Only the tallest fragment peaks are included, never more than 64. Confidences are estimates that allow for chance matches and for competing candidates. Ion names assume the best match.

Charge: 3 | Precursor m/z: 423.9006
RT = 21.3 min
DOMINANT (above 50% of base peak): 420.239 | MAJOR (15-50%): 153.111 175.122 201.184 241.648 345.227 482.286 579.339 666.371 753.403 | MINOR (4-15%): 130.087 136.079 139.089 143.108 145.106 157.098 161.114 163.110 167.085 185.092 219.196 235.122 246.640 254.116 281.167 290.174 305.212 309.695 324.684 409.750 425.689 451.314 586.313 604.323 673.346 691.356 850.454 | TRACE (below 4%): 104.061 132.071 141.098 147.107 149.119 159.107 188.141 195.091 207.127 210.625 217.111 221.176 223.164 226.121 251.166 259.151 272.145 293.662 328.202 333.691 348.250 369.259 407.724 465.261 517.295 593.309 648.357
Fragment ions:
420.239 → b1
579.339 → y5
482.286 → y4
345.227 → y3
241.648 → y4²⁺
175.122 → y1
666.371 → y6
753.403 → y7
290.174 → y5²⁺
235.122 → internal PH
586.313 → b3-H2O
157.098 → internal PS-CO
305.212 → intact tag
850.454 → y8
673.346 → b4-H2O
185.092 → internal PS
604.323 → b3
324.684 → y6-H2O²⁺
691.356 → b4
207.127 → internal PH-CO
465.261 → y4-NH3
517.295 → b2
333.691 → y6²⁺
648.357 → y6-H2O
328.202 → y3-NH3
First choice: (+304.21)-DPSSPHGIR
Reliability: 50%
Other candidates: (+304.21)-DPSSPHGLR, 50%
Precursor neutral mass: 1268.680 Da

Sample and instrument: Species in the dataset: Lupinus albus and Lupinus mutabilis. Axes ground in liquid nitrogen, Tris buffer extraction, TCA/acetone precipitation, FASP digestion, iTRAQ 8plex labelling, pooled, high-pH reversed-phase fractionation (25 fractions), LC-MS/MS on Q Exactive. Conditions of this sample: material: embryonic axes; time: 96 h in vitro culture; medium: Heller medium. Cleavage enzyme: trypsin. Measured on Q Exactive.